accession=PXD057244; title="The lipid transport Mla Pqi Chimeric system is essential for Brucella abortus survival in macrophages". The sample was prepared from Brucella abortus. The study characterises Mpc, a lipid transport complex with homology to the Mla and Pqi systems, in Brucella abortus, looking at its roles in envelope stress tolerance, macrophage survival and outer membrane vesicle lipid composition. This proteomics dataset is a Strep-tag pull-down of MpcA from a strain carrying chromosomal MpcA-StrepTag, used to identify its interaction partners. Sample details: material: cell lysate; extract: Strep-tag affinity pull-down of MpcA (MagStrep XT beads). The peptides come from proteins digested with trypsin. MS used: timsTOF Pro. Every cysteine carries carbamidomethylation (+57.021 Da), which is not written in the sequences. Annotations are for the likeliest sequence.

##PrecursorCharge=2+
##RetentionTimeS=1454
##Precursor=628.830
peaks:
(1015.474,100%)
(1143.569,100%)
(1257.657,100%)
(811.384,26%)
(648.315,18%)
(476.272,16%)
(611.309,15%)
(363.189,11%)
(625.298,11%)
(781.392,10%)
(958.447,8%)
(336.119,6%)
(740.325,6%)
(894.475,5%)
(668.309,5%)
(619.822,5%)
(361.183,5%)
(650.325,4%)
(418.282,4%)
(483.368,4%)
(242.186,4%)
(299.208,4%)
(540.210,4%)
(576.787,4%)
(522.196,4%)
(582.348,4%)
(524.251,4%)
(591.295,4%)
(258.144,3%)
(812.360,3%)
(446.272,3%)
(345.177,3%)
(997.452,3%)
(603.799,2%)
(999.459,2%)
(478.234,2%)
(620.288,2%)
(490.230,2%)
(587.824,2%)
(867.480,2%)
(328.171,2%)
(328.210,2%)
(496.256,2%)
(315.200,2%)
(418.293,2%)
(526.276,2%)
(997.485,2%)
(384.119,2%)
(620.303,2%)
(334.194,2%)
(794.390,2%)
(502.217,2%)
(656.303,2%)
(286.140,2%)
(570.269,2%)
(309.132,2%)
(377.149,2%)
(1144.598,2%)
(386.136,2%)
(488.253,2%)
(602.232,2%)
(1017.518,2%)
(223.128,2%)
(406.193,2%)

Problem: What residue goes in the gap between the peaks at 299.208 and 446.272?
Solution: Gap 147.064: phenylalanine (F), residue mass 147.068.

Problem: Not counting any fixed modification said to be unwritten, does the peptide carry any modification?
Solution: No, none to report.

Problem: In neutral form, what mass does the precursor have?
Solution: 1255.645 Da; that is (m/z − 1.00728) times 2.

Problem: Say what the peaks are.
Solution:
mz,ion
1015.474,y9
1143.569,y10
811.384,y7
648.315,y6
476.272,y4
363.189,y3
781.392,b7
958.447,y8
336.119,internal-YGD
894.475,b8
619.822,precursor-H2O++
418.282,a4
242.186,b2
299.208,b3
591.295,y5
258.144,y2-H2O
446.272,b4
345.177,y3-H2O
997.452,y9-H2O
496.256,internal-KGFY
286.140,internal-GDI
406.193,y7++

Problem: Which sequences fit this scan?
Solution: LKGFYGDISEK, high

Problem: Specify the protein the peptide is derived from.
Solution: Small ribosomal subunit protein uS4 (rpsD, Q57DS5), residues 58 to 68.